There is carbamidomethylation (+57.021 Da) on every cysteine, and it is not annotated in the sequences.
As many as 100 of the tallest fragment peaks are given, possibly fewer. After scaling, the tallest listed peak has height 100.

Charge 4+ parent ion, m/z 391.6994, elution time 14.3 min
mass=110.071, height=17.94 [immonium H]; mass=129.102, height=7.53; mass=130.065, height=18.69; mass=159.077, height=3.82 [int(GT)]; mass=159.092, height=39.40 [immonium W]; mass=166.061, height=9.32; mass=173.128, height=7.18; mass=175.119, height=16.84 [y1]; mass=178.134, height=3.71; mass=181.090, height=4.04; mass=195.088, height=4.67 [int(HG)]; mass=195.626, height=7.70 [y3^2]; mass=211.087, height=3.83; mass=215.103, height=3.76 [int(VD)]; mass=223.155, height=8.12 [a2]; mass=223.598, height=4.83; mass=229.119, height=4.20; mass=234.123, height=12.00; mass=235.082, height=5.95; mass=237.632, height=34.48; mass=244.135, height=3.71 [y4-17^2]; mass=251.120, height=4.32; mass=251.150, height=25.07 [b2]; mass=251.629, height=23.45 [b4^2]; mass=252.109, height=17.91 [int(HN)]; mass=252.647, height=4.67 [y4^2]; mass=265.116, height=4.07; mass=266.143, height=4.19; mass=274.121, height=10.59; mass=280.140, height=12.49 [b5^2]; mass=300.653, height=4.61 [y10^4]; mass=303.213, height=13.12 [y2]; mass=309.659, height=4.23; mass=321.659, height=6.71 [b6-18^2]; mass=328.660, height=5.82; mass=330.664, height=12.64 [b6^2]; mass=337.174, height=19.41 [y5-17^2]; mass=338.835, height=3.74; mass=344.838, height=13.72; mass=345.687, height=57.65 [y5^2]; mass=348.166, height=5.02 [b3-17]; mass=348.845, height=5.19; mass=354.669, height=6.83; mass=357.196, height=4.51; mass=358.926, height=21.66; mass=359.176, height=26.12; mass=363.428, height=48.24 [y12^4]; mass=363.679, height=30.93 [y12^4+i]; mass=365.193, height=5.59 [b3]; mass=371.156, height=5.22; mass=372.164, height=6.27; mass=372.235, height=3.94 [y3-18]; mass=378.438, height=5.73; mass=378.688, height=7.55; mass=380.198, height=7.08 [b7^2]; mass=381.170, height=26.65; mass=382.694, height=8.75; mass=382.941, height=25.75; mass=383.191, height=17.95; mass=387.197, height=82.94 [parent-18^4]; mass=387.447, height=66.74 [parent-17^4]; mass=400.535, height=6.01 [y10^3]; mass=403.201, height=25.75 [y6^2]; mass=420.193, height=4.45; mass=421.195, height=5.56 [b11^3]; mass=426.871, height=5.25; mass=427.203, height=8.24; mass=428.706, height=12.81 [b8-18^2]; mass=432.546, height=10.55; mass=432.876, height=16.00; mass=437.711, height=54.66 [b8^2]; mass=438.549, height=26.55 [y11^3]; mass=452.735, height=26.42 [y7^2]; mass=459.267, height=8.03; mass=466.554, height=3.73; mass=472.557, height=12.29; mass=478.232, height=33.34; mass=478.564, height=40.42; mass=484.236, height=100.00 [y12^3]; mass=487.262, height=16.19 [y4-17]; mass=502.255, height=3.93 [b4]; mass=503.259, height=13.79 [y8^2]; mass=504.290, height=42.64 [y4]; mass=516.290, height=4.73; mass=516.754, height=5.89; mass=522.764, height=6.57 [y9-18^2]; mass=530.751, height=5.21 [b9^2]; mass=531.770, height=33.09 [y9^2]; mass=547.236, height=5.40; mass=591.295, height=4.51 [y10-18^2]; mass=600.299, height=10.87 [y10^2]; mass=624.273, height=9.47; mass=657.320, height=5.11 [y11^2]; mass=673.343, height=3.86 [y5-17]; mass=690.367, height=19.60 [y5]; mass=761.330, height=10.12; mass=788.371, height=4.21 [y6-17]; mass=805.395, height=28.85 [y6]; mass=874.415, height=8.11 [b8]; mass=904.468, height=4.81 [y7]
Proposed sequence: LHNHGTVDWNSKR 99%
Chemical formula: C67H102N24O20 | Theoretical neutral mass: 1562.7702 Da | Error: -1.1 ppm | Explained intensity: 67% | Backbone bonds with an ion: 12 of 12 | Neutral mass: 1562.768 Da | Order taken from the database: none

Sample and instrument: The technique used to fragment the peptides was HCD. Material: synthetic peptides.